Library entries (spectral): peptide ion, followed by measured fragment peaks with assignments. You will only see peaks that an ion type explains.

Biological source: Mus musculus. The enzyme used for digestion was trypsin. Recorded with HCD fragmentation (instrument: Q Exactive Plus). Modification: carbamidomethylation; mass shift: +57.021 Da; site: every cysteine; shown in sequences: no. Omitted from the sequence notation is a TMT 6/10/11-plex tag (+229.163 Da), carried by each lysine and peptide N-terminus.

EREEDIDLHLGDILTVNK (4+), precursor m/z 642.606
110.071=90 H immonium
171.112=2 int(LG)
173.128=11 int(TV-CO)
201.123=6 int(TV)
215.138=2 int(LT)
223.155=4 int(LH-CO)
230.169=30 whole tag
251.149=11 int(LH)
286.139=8 int(LGD)
364.232=3 int(LHL)
376.275=19 y(1)
387.202=3 b(4)^2
423.198=6 int(HLGD)
444.716=20 b(5)^2
456.230=20 b(9)^3
473.290=8 y(2)-NH3
490.317=57 y(2)
493.925=5 b(10)^3
501.256=2 b(6)^2
512.932=7 b(11)^3
513.267=8 b(11)^3+i
551.274=98 b(12)^3
558.771=100 b(7)^2
588.969=4 b(13)^3
589.385=24 y(3)
615.312=60 b(8)^2
627.329=2 b(3)-NH3
673.409=2 y(4)-NH3
675.331=2 b(9)-NH3^2
683.842=25 b(9)^2
690.432=33 y(4)
740.383=3 b(10)^2
768.894=3 b(11)^2
803.516=11 y(5)
817.898=2 b(12)-NH3^2
826.407=20 b(12)^2
871.402=2 b(5)-NH3
882.948=2 b(13)^2
888.424=4 b(5)
916.602=2 y(6)
1088.649=2 y(8)
1099.505=2 b(7)-NH3
1116.532=14 b(7)
1229.619=7 b(8)
Estimated confidence: 99%

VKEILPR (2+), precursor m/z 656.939
112.087=7 R-NH3 immonium
158.092=7 y(1)-NH3
175.118=31 y(1)
230.169=100 whole tag
255.144=12 y(2)-NH3
272.171=13 y(2)
301.243=22 a(1)
329.237=30 b(1)
385.255=6 y(3)
464.814=20 b(4)^2
498.338=13 y(4)
521.356=16 b(5)^2
600.390=58 int(KEI)
648.425=13 parent-NH3^2
815.536=10 b(3)
928.618=6 b(4)
1041.702=8 b(5)
Estimated confidence: 98%

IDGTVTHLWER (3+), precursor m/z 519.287
102.055=9 E immonium
110.071=100 H immonium
158.092=5 y(1)-NH3
159.091=11 W immonium
173.128=5 int(TV-CO)
175.118=40 y(1)
201.123=5 int(TV)
223.155=8 int(HL-CO)
230.170=76 whole tag
239.113=11 int(TH)
251.149=8 int(HL)
304.160=7 y(2)
315.258=6 a(1)
343.253=10 b(1)
352.197=4 int(THL)
370.694=13 y(5)^2
421.218=4 y(6)^2
458.280=18 b(2)
473.213=4 y(3)-NH3
487.305=4 a(3)
490.239=29 y(3)
515.301=13 b(3)
588.354=13 a(4)
598.335=9 b(4)-H2O
603.323=40 y(4)
616.348=39 b(4)
687.422=7 a(5)
715.416=16 b(5)
740.381=16 y(5)
798.454=13 b(6)-H2O
816.464=13 b(6)
841.428=11 y(6)
Estimated confidence: 99%

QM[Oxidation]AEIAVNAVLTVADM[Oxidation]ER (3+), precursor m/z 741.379
102.055=19 E immonium
158.092=26 y(1)-NH3
175.118=63 y(1)
230.169=80 whole tag
285.154=43 int(AVN)
356.191=11 int(AVNA)
358.227=17 b(1)
387.196=52 y(3)-CH4SO
451.195=18 y(3)
502.223=16 y(4)-CH4SO
505.261=18 b(2)
566.221=15 y(4)
573.260=35 y(5)-CH4SO
576.298=19 b(3)
637.258=32 y(5)
641.342=26 b(4)-CH4SO
672.327=23 y(6)-CH4SO
705.340=97 b(4)
736.324=20 y(6)
754.425=17 b(5)-CH4SO
773.374=54 y(7)-CH4SO
818.423=65 b(5)
825.462=25 b(6)-CH4SO
837.372=33 y(7)
886.458=57 y(8)-CH4SO
889.460=100 b(6)
950.455=25 y(8)
985.526=18 y(9)-CH4SO
988.526=22 b(7)
Estimated confidence: 99%